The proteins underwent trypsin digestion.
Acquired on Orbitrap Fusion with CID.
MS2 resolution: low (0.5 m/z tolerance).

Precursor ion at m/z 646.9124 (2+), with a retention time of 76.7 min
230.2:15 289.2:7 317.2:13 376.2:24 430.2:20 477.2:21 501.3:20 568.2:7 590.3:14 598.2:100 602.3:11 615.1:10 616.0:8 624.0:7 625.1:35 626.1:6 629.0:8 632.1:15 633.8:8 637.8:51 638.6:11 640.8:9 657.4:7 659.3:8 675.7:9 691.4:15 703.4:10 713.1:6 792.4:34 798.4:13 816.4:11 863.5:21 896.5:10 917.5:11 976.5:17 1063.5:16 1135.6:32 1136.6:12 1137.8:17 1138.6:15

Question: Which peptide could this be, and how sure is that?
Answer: (+229.16)-SLATTLTK(+229.16) (almost certain, 99%)

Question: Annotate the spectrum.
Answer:
precursor-H2O 2+ 637.8
y5 792.4
y1 376.2
y6 863.5
y2 477.2
b2 430.2
b3 501.3
y7 976.5
y4 691.4
y3 590.3
b1 317.2
b6-H2O 798.4
b4 602.3
b6 816.4
b7 917.5
b5 703.4
a1 289.2

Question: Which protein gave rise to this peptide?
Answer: Coatomer subunit beta (COPB1, P53618), residues 556 to 563.